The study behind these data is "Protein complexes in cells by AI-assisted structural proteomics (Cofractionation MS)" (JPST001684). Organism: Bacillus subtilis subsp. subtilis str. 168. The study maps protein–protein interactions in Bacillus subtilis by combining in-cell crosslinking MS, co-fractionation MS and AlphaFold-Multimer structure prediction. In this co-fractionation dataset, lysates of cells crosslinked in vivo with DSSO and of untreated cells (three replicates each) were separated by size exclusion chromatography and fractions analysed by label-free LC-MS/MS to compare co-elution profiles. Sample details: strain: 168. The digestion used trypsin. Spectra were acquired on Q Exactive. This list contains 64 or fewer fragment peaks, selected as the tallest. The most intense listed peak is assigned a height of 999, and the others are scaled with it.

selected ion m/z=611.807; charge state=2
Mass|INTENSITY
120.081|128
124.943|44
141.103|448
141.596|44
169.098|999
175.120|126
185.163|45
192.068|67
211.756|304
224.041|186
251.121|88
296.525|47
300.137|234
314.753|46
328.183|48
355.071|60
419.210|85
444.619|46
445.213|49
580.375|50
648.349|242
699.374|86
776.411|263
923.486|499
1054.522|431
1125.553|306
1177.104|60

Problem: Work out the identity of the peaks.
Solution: y1 +R 175.120, y5 648.349, y6 +Q 776.411, y7 +F 923.486, y8 +M 1054.522, y9 +A 1125.553, b2 +PA 169.098, b3 +M 300.137, a2 141.103, imm F 120.081

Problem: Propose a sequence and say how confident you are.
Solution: PAMFQTMQLR
Confidence: 99%